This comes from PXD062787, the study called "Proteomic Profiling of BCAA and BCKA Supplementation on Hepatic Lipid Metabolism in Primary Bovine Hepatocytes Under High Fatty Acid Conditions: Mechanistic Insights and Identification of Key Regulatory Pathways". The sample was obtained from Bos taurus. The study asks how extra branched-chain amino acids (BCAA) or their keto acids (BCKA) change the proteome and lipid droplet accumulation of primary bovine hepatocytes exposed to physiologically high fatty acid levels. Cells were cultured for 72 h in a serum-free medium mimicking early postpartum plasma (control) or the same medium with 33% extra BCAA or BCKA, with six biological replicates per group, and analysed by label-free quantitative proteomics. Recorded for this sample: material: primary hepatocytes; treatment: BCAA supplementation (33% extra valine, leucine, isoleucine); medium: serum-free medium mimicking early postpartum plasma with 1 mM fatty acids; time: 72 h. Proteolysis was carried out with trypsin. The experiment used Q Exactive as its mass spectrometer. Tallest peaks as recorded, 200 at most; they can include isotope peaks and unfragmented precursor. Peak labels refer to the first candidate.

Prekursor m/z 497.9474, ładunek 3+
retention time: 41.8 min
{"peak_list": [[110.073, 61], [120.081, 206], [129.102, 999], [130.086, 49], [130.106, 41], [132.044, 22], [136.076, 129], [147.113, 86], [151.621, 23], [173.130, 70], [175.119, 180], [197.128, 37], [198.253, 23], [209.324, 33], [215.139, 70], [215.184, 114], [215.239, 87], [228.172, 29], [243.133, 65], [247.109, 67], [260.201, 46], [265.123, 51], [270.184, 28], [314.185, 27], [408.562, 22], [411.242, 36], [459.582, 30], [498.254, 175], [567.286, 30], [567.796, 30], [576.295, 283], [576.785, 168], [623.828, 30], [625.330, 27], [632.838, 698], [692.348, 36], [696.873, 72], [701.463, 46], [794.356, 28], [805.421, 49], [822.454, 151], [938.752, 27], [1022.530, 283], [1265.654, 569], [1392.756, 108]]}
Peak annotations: y1 at 175.119 | y6 at 822.454 | y8 at 1022.530 | y9 2+ at 576.295 | y10 2+ at 632.838 | y11 at 1392.756 | y11 2+ at 696.873 | b2 at 228.172 | y5-NH3 at 692.348 | y6-NH3 at 805.421 | y9-H2O 2+ at 567.286 | y10-H2O 2+ at 623.828 | Y immonium at 136.076
Potential peptides:
1. VKLEAEINTYRR (confidence 99%)
Molecular formula: C65H110N20O20
Share of listed intensity explained: 38%
From protein: KRT18 protein (KRT18, A6H7D3)
Precursor neutral mass: 1490.820 Da